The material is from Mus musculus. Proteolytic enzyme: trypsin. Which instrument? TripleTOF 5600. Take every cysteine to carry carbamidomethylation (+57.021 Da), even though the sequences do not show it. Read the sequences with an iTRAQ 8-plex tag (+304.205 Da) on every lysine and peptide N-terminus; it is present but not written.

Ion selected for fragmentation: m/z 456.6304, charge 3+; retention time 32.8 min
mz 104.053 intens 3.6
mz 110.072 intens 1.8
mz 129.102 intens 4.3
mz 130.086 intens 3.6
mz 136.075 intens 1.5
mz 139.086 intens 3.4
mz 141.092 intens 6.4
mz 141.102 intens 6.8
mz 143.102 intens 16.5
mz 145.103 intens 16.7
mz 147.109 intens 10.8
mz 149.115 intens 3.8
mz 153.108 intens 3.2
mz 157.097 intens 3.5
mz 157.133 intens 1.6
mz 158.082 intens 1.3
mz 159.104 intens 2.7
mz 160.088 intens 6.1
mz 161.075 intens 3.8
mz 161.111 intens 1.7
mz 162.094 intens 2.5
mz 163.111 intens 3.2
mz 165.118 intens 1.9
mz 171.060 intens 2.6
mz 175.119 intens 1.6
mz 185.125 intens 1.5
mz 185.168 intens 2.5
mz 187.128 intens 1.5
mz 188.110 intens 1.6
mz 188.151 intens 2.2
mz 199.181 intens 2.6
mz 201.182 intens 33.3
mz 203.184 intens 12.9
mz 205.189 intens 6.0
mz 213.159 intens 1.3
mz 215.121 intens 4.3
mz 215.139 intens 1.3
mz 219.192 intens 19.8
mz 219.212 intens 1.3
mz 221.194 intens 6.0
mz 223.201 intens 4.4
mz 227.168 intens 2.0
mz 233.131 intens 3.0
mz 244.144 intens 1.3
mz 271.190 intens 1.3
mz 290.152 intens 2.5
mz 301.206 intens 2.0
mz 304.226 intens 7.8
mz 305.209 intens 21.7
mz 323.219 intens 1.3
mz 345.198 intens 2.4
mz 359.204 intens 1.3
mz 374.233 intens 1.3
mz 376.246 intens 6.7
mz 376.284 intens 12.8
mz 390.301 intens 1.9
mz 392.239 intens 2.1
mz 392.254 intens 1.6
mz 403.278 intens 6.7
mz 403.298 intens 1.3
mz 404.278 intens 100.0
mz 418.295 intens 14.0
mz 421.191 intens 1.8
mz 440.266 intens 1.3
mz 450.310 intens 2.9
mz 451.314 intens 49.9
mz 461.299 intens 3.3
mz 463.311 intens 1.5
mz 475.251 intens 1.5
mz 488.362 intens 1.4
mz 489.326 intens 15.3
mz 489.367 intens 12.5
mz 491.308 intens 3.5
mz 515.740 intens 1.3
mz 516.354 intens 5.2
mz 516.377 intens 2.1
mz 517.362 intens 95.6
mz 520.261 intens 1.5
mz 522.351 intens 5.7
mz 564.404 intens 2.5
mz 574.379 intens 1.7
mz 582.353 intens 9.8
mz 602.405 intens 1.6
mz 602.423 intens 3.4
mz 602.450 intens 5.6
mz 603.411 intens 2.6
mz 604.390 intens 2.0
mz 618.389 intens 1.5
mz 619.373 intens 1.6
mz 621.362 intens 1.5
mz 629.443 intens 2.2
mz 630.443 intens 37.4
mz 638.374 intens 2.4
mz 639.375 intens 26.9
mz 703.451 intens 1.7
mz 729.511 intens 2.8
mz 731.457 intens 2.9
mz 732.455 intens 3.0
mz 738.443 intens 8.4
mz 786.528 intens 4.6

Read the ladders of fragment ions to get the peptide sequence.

The precursor ion at m/z 456.6304 carries charge 3+, so its neutral mass is 1366.869 Da.

y series, reading in from the C-terminus, initial value water plus a proton (19.018):
y1 451.314: +432.296 = K(+304.21)
y2 582.353: +131.039 = M
y3 639.375: +57.022 = G
y4 738.443: +99.068 = V
From the last y ion up to MH+: 629.43 = unidentified residues

Reading from the N-terminal end, the b series starts at a proton (1.007):
b1 404.278: +403.271 = V with the terminal +304.21
b2 517.362: +113.084 = L/I
b3 630.443: +113.081 = L/I
b4 729.511: +99.068 = V
b5 786.528: +57.017 = G
Last b ion to whole peptide (MH+, less water): 563.34 = possibly K(+304.21) + M

Match: VLIVGMK, calculated mass 1366.883 Da. The masses do not tell L from I, so that choice is not read from the ladders.

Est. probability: 0.98
Ion assignments:
mz,ion
104.053,immonium M
129.102,internal VG-CO
157.097,internal VG
213.159,internal IV
305.209,cleaved tag
376.284,a1+
404.278,b1+
451.314,y1+
489.367,a2+
517.362,b2+
582.353,y2+
602.450,a3+
621.362,y3-H2O+
630.443,b3+
639.375,y3+
729.511,b4+
738.443,y4+
786.528,b5+